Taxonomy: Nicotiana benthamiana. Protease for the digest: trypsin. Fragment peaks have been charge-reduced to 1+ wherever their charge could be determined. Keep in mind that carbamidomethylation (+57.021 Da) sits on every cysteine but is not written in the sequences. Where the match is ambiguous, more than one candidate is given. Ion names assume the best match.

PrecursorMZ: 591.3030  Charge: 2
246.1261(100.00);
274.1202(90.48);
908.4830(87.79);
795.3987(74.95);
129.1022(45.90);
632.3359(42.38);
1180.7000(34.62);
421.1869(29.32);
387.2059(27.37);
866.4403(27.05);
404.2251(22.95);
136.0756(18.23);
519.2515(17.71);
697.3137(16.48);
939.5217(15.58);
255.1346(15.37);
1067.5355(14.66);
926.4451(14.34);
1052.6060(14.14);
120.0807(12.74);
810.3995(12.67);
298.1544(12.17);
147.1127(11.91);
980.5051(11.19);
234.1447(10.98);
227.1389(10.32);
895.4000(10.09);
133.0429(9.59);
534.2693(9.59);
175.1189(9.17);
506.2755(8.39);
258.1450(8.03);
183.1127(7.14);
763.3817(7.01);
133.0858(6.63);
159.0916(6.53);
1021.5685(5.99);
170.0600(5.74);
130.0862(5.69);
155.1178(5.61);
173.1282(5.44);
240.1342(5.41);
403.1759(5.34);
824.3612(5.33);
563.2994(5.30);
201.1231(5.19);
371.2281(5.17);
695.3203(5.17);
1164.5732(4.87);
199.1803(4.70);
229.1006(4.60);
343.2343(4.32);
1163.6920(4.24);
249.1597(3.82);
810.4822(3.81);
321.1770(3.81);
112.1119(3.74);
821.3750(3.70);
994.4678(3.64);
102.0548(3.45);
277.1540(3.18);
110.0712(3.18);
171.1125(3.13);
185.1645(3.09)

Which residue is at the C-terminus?
That is arginine (R).

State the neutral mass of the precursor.
That works out to 1180.591 Da: (m/z − 1.00728) × 2.

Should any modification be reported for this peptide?
No reportable modification.

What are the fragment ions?
133.0429,a1
136.0756,Y immonium
175.1189,y1
246.1261,a2
249.1597,internal-LY-CO
274.1202,b2
277.1540,internal-LY
387.2059,b3
404.2251,y4
519.2515,y5
632.3359,y6
795.3987,y7
908.4830,y8
1021.5685,y9

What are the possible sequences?
1) CLLYLDAGTR, probability 99%

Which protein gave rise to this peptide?
Cullin-4 (LOC104211991, A0A1U7VB00, Nicotiana sylvestris), residues 336 to 345 (other genes whose proteins hold it: 1).

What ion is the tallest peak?
m/z 246.1261 represents a2, namely the first 2 residues (CL), charge 1+, minus CO.

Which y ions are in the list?
y1, y4, y5, y6, y7, y8 and y9.